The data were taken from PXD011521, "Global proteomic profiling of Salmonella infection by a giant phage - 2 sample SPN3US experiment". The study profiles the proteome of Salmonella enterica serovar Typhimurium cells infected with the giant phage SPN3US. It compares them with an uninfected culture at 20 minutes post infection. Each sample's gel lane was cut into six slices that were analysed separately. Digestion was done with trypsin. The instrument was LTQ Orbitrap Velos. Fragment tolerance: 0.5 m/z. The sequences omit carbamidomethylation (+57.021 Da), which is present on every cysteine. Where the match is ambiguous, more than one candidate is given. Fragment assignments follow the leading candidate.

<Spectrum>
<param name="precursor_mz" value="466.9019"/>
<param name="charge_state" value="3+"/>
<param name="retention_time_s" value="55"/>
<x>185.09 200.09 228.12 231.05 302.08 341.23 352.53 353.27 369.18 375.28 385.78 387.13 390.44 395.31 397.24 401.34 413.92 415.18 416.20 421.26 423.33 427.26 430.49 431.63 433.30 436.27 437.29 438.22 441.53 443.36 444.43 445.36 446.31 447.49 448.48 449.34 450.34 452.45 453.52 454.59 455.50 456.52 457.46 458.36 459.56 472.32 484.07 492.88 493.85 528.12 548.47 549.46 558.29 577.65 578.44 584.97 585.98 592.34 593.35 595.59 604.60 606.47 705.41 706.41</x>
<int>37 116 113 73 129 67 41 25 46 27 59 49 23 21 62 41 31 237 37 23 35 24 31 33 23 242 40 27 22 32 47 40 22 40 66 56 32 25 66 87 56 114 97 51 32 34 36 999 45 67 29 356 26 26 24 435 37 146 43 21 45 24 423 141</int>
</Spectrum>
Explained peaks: 436.27 y7²⁺, 492.88 y8²⁺, 549.46 y9²⁺, 584.97 y10²⁺, 231.05 b2, 302.08 b3, 415.18 b4, 416.20 b4 M+1
Sequence: DDAILTHPVFN[+0.9840]R
Certainty: highly likely, 95%
Modified residues: deamidation on N11
Molecular formula: C62H95N17O20
Precursor mass error: -7.2 ppm
Intensity explained: 45%
Observed mass: 1397.684 Da
Order taken from the database: T6-R12